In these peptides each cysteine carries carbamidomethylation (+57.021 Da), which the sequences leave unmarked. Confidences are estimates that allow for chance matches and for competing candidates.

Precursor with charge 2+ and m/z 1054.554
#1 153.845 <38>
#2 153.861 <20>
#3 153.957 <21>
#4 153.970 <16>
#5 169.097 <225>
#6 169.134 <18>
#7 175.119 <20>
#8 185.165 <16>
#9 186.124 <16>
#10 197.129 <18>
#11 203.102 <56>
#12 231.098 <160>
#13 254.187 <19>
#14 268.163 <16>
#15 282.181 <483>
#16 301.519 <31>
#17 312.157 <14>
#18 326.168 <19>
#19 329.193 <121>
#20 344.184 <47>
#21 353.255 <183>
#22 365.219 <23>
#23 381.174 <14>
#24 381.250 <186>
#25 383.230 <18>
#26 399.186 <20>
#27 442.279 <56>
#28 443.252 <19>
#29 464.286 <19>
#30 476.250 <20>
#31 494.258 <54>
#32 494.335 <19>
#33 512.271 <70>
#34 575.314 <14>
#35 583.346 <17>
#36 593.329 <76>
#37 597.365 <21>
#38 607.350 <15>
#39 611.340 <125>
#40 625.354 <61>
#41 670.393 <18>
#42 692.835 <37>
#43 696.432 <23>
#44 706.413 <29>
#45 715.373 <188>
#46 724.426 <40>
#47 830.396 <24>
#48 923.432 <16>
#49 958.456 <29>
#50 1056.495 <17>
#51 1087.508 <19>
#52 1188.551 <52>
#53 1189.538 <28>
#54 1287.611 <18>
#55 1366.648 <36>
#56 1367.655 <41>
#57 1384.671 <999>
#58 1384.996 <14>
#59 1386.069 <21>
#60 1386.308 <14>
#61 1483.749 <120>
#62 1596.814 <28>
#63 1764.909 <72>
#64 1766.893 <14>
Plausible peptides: {"TEIPALVPVTEQDGSELPGR": "99%"}
Modified residues: none
Monoisotopic mass: 2107.0797 Da
Explained intensity: 79%
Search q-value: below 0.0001
Source protein: ABC transporter ATP-binding protein (OGH68_23885, A0ABY6IB22)
Residues: 320-339
Species: Streptomyces peucetius
Measured neutral mass: 2107.093 Da
Order taken from the database: T1-E2, P4-A5, G14-E16, P18-G19
Assigned peaks:
| m/z | ion |
|---|---|
| 169.10 | internal PA |
| 169.13 | internal VP-28 |
| 175.12 | y1 |
| 197.13 | internal VP |
| 203.10 | a2 |
| 231.10 | b2 |
| 268.16 | internal LPG |
| 282.18 | internal IPA |
| 326.17 | b3-18 |
| 329.19 | y3 |
| 344.18 | b3 |
| 381.25 | internal PALV |
| 442.28 | y4 |
| 494.26 | b5-18 |
| 512.27 | b5 |
| 607.35 | b6-18 |
| 625.35 | b6 |
| 692.84 | y13(2+) |
| 696.43 | a7 |
| 706.41 | b7-18 |
| 715.37 | y7 |
| 724.43 | b7 |
| 830.40 | y8 |
| 958.46 | y9 |
| 1087.51 | y10 |
| 1188.55 | y11 |
| 1287.61 | y12 |
| 1366.65 | y13-18 |
| 1367.66 | y13-17 |
| 1384.67 | y13 |
| 1483.75 | y14 |
| 1596.81 | y15 |
| 1764.91 | y17 |

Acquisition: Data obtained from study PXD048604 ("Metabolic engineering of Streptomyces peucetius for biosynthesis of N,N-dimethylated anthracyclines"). Sample species: Streptomyces peucetius subsp. caesius. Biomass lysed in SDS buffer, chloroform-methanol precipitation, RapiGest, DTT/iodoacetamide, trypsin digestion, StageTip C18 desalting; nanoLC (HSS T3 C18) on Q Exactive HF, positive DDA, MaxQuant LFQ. The protein sample was treated with trypsin for digestion. Data were collected with HCD fragmentation on Q Exactive HF.